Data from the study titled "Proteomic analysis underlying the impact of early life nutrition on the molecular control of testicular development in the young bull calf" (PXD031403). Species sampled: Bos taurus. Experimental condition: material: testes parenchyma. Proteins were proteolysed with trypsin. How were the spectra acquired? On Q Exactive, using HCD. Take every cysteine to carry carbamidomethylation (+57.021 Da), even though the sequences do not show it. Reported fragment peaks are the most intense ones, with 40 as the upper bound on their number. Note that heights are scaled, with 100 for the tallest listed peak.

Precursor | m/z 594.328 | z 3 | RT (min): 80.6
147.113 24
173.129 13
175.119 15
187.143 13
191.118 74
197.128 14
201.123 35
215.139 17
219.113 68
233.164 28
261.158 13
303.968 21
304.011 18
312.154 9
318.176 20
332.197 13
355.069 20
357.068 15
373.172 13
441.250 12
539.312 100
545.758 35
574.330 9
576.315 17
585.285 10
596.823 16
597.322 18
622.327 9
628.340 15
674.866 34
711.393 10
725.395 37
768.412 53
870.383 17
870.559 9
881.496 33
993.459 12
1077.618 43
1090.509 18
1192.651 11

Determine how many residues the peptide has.
The peptide has 17 residues.

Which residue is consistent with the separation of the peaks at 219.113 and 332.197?
The gap equals 113.084 and corresponds to leucine or isoleucine (L/I), which has a residue mass of 113.084.

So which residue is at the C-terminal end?
That is arginine (R).

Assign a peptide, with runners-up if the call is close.
AFLTGVDPVLGHQLSAR
Match confidence: near certain
Other candidates: none in contention

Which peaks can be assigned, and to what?
539.312 -> y10++, 191.118 -> a2, 219.113 -> b2, 768.412 -> y7, 1077.618 -> y10, 725.395 -> y14++, 201.123 -> internal LS, 674.866 -> y13++, 881.496 -> y8, 233.164 -> internal FL-CO, 597.322 -> y11++ isotope, 215.139 -> internal LT, 596.823 -> y11++, 175.119 -> y1, 197.128 -> internal PV, 173.129 -> internal LS-CO, 373.172 -> internal TGVD, 187.143 -> internal LT-CO, 332.197 -> b3, 261.158 -> internal FL, 441.250 -> y8++, 1192.651 -> y11, 711.393 -> y6, 312.154 -> internal VDP, 574.330 -> y5

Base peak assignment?
m/z 539.312 is identified as y10++, representing the last 10 residues (PVLGHQLSAR), charge 2+.

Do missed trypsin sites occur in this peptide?
None present.

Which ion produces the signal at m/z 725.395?
Assignment for m/z 725.395: y14++, i.e. the last 14 residues (TGVDPVLGHQLSAR), charge 2+.